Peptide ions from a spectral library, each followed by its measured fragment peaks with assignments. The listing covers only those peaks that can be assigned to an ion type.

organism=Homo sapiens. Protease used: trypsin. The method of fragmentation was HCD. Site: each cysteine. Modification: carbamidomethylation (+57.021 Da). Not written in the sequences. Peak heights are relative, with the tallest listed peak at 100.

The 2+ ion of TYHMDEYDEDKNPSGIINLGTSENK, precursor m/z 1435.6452
110.072 17 imm. H
261.156 18 y2+
269.107 8 HM internal
384.134 10 HMD internal
384.171 8 b3-H2O+
402.178 65 b3+
477.233 28 y4+
533.220 19 b4+
578.279 18 y5+
617.291 8 y6-H2O+
635.301 89 y6+
648.246 54 b5+
748.386 43 y7+
777.289 35 b6+
845.398 13 y8-NH3+
862.429 81 y8+
940.354 22 b7+
975.513 49 y9+
1055.382 47 b8+
1088.599 9 y10+
1145.628 21 y11+
1232.646 9 y12+
1235.067 10 y22++
1295.087 11 y23-NH3++
1299.453 54 b10+
1311.691 8 y13-H2O+
1312.684 14 y13-NH3+
1329.705 100 y13+
1362.597 10 b24++
1426.650 62 p-H2O++
1443.745 39 y14+
1523.579 41 b12-H2O+
1541.585 39 b12+
1571.845 47 y15+
1686.871 12 y16+
1725.676 9 b14+
1815.922 21 y17+
1895.781 21 b16+
1930.955 13 y18+
2093.999 11 y19+
2223.031 17 y20+
2236.007 19 b19+
ID confidence: 99%

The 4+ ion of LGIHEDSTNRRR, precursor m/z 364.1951
143.118 49 a2+
175.119 34 y1+
308.172 6 GIH internal
382.134 6 HED internal
386.218 7 y6-H2O++
386.713 11 y6-NH3++
390.861 100 y9+++
395.225 25 y6++
444.227 9 y7-NH3++
447.563 20 y11+++
452.739 18 y7++
508.252 14 y8-H2O++
508.748 23 y8-NH3++
517.260 39 y8++
576.785 13 y9-H2O++
577.278 19 y9-NH3++
585.789 27 y9++
ID confidence: 99%

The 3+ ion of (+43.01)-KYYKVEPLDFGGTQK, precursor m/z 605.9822
129.102 63 y1-H2O+
130.087 15 y1-NH3+
136.076 100 imm. Y
144.113 11 a1+
147.113 37 y1+
258.143 12 y2-NH3+
326.171 28 VEP internal
433.239 14 y4+
472.251 12 y5-H2O+
481.751 19 y9++
490.262 48 y5+
609.302 47 b4-NH3+
637.331 47 y6+
708.373 36 b5-NH3+
725.397 20 b5+
734.348 13 y7-H2O+
752.355 91 y7+
837.414 17 b6-NH3+
854.437 38 b6+
865.442 18 y8+
962.488 54 y9+
ID confidence: 99%